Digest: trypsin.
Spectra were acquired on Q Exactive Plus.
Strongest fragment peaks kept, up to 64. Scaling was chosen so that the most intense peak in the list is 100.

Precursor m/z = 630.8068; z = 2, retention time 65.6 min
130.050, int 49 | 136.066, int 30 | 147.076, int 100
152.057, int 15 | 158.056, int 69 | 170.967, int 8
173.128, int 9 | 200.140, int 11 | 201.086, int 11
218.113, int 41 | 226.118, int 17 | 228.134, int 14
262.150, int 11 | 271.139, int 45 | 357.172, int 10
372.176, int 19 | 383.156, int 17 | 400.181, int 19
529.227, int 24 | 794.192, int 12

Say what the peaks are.
- y1+, 147.076
- y2+, 218.113
- b1+, 158.056
- b2+, 271.139
- b3+, 400.181
- b4+, 529.227
- y1-NH3+, 130.050
- y2-NH3+, 201.086
- b3-NH3+, 383.156
- LN-CO internal, 200.140
- LN internal, 228.134
- LEE internal, 372.176

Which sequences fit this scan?
(carb)-NLEELNISSAQ - good

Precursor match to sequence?
Using the theoretical m/z of 630.8070, one obtains an error of -0.2 ppm.

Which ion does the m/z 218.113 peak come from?
The annotation at m/z 218.113 is y2+, which stands for the last 2 residues (AQ), charge 1+.

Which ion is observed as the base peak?
m/z 147.076 = y1+; the last residue (Q), charge 1+.